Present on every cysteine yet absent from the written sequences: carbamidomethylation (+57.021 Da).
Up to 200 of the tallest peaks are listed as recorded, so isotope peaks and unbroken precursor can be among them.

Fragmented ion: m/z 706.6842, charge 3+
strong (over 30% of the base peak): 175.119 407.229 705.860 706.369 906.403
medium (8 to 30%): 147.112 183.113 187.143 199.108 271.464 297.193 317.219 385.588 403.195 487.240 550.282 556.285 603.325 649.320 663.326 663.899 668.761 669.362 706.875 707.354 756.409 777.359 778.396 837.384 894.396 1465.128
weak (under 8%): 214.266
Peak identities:
175.12 → y1
487.24 → y3-H2O
550.28 → b10^2+
556.29 → b5
663.33 → y5
669.36 → b6
756.41 → b7
777.36 → y6
906.40 → y7
First choice: ALSHFLSSQQLENASW[Oxidation]QR
Certainty: 35%
Not ruled out: nothing close

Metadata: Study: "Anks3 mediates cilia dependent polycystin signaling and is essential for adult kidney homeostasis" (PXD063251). The origin of the sample is Mus musculus. Conditions of this sample: strain: Pkd1 flox/flox; Pax8rtTA; TetOCre; material: primary kidney cell culture; extract: anti-Anks3 immunoprecipitate, 75 kDa gel band. Proteins were proteolysed with trypsin. Acquisition instrument: Q Exactive Plus.